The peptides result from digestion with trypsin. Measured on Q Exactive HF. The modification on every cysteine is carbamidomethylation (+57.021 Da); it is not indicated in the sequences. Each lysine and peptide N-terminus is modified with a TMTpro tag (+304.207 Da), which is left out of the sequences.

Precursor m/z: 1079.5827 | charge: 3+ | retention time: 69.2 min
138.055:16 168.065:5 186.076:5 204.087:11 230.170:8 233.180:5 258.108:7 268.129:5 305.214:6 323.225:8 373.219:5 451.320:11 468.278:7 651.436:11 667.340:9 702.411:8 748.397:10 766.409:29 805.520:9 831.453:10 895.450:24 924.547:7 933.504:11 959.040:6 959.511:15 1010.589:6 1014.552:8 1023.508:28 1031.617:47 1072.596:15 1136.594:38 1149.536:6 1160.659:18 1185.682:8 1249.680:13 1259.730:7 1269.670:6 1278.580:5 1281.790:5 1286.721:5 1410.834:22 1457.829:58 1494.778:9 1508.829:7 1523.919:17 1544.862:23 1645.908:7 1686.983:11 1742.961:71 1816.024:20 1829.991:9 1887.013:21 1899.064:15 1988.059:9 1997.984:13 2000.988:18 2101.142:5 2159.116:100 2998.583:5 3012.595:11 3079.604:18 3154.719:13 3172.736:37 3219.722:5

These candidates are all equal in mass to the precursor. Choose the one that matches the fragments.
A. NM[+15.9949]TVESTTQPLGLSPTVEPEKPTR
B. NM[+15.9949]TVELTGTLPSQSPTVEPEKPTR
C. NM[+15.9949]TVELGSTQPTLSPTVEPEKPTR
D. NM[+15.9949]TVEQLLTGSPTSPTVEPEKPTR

D, NM[+15.9949]TVEQLLTGSPTSPTVEPEKPTR. Looking at matched b and y ions, we get 10 for A, 10 for B, 10 for C and 20 for D.

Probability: 99%
Peak labels:
373.219  y(3)
805.520  y(4)
1031.617  y(6)
1160.659  y(7)
1259.730  y(8)
1457.829  y(10)
1544.862  y(11)
1645.908  y(12)
1742.961  y(13)
1829.991  y(14)
1887.013  y(15)
1988.059  y(16)
2101.142  y(17)
667.340  b(3)
766.409  b(4)
895.450  b(5)
1023.508  b(6)
1136.594  b(7)
1249.680  b(8)
1494.778  b(11)
702.411  b(4)-CH4SO
748.397  b(4)-H2O
831.453  b(5)-CH4SO
959.511  b(6)-CH4SO
1072.596  b(7)-CH4SO
1185.682  b(8)-CH4SO
1286.721  b(9)-CH4SO
258.108  internal EQ
305.214  intact tag